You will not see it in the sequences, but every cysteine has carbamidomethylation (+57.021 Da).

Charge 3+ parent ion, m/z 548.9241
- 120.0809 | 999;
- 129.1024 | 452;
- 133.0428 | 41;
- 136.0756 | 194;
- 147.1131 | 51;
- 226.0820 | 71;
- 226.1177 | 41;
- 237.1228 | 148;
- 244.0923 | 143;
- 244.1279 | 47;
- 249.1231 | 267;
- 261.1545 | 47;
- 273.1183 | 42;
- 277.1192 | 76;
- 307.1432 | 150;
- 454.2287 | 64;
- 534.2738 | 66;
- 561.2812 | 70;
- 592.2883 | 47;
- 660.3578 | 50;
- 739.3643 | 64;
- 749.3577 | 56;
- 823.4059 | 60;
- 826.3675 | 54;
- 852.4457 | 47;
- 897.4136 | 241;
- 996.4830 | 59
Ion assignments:
  147.1131 y1 +K
  307.1432 y2 +C
  534.2738 y4 +NL
  826.3675 y6 +YE
  897.4136 y7 +A
  996.4830 y8 +V
  749.3577 y12 2+
  277.1192 b2 +FE
  129.1024 y1-H2O
  249.1231 a2
  226.0820 EN-H2O internal
  244.0923 EN internal
  244.1279 DK internal
  120.0809 imm F
  133.0428 imm C(cam)
  136.0756 imm Y
Peptide matches:
  FEEDKVAYENLCK (99%)
Modifications: only the fixed ones
Calculated monoisotopic mass: 1643.7501 Da
Error: +0.2 ppm
Explained intensity: 81%
Bonds covered: 8 of 12
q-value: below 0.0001
Protein match: Heat shock protein 90 (hsp-90, Q18688)
Position in protein: 531-543

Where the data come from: Sample species: Caenorhabditis elegans. Young adult worms sonicated in PTS buffer; biotinylated proteins enriched on streptavidin agarose; reduced, alkylated, trypsin digested, detergent removed, C18 desalted. Sample details: material: whole animals, neuronal proteins labelled by TurboID; genotype: pan-neuronal pkc-1(A160E) gain of function; pan-neuronal TurboID; time: young adult; extract: streptavidin-enriched proteins, total peptides. Protease: trypsin. MS/MS on Q Exactive HF, fragmentation by HCD.